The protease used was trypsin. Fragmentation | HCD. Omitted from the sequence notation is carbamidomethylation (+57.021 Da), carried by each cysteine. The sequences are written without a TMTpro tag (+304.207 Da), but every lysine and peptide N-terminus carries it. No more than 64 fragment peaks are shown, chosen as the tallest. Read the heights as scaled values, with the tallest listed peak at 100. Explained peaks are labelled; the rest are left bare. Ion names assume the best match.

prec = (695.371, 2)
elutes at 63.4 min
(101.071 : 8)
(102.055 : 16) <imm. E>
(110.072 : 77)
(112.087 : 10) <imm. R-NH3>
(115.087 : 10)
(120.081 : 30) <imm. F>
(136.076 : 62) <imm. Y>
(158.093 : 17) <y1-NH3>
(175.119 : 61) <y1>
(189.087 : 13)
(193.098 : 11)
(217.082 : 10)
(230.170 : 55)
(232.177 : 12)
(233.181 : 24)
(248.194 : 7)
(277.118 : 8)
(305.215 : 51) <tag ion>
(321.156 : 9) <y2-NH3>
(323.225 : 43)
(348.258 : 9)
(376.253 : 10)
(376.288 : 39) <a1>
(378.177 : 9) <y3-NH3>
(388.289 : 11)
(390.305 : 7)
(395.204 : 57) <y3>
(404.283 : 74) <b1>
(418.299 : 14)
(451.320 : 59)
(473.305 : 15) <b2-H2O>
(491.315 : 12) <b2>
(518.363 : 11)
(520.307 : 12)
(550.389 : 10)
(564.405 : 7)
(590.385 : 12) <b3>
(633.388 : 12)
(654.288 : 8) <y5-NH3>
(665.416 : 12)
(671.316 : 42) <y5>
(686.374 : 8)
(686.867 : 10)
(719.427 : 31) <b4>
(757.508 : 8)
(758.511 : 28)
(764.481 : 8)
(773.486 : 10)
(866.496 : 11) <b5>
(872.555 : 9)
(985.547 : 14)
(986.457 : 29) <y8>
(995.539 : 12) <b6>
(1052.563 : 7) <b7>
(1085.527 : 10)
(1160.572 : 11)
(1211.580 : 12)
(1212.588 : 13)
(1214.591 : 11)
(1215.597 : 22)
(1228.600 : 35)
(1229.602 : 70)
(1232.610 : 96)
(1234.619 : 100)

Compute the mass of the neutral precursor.
1388.727 Da, from (m/z − 1.00728) × 2.

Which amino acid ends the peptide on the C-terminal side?
R (arginine).

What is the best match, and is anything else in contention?
  VSVEFEGYR (almost certain, 99%)

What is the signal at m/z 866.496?
What appears at m/z 866.496 is b5, namely the first 5 residues (VSVEF), charge 1+.

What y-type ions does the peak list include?
y1, y3, y5 and y8.

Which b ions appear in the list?
b1, b2, b3, b4, b5, b6 and b7.

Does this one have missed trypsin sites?
Zero missed sites.